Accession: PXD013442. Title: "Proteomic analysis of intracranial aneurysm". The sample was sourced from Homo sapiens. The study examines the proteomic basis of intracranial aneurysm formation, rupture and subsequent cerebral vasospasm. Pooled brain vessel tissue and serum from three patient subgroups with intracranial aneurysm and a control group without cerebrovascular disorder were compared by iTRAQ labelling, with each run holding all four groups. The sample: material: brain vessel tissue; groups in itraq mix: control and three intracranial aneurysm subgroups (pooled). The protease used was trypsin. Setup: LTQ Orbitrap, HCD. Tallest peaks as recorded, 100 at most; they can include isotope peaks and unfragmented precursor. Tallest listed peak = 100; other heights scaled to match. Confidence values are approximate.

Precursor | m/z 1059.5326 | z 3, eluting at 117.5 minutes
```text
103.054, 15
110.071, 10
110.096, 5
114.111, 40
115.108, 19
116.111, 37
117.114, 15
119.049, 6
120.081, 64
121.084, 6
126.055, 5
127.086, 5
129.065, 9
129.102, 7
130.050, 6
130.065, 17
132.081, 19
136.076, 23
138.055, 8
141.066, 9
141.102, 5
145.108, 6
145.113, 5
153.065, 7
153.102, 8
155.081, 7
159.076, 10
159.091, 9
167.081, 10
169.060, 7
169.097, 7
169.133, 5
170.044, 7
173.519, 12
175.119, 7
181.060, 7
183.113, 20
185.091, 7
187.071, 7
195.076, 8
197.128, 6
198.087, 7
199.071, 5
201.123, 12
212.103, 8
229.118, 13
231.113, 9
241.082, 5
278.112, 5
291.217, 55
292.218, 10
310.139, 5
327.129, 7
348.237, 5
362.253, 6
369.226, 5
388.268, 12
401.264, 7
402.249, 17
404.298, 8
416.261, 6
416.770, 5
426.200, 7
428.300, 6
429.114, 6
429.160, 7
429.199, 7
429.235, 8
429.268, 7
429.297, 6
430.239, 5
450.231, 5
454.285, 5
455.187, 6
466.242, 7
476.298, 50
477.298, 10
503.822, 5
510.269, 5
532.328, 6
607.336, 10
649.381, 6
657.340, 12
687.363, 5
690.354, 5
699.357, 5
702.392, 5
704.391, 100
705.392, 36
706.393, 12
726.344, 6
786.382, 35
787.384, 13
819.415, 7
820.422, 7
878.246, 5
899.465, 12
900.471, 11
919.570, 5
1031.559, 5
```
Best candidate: [+144.1021]-TTYFEIFTAGAGTGEVEVVIQDPMGQK[+144.1021] (very likely)
Modified residues: an iTRAQ 4-plex tag on the N-terminus and an iTRAQ 4-plex tag on K27; Error: -7.3 ppm; Share of listed intensity explained: 59%; Bond coverage: 9 of 26; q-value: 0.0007; Source protein: Filamin-A (FLNA, P21333); Protein positions: 401-427; Species: Homo sapiens; Precursor neutral mass: 3175.576 Da; Order not fixed by the main ion series: T1-Y3, F7-Q21, G25-Q26
Annotated peaks:
ion	m/z
tag reporter	114.111
tag reporter	115.108
tag reporter	116.111
tag reporter	117.114
Imm-F	120.081
Imm-F isotope	121.084
internal AG	129.065
Imm-Y	136.076
internal GT-H2O	141.066
internal GT	159.076
internal GE-H2O	169.060
internal GE	187.071
internal EV-CO	201.123
internal EV	229.118
y1	291.217
y1 isotope	292.218
y2-H2O	401.264
y2-NH3	402.249
y3	476.298
y3 isotope	477.298
b3	510.269
y4	607.336
b4	657.340
y5-NH3	687.363
y5	704.391
y5 isotope	705.392
y5 2nd isotope	706.393
b5	786.382
b5 isotope	787.384
y6	819.415
y6 isotope	820.422
b6	899.465
b6 isotope	900.471